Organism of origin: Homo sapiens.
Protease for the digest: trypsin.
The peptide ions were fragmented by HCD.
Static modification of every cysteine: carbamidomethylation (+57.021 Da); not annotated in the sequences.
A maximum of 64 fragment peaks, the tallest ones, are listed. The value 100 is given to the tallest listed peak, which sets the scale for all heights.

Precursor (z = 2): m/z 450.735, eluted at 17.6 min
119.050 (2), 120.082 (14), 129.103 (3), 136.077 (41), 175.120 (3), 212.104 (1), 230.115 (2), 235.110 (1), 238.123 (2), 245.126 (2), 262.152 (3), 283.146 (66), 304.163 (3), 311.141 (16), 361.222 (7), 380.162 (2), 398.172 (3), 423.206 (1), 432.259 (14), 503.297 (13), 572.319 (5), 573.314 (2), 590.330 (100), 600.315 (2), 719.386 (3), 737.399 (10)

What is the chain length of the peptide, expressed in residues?
It contains 8 residues.

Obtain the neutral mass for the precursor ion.
Evaluating 2 × (m/z − 1.00728) gives 899.455 Da.

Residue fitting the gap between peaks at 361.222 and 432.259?
The gap comes to 71.037. The residue that fits is alanine (A), residue mass 71.037.

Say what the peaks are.
120.082,F immonium
136.077,Y immonium
175.120,y1
212.104,int SAA-H2O
230.115,int SAA
235.110,int FS
245.126,y2-NH3
262.152,y2
283.146,a2
311.141,b2
361.222,y3
380.162,b3-H2O
398.172,b3
432.259,y4
503.297,y5
572.319,y6-H2O
590.330,y6
719.386,y7-H2O
737.399,y7

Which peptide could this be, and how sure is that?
{"YFSAAVSR": "99%"}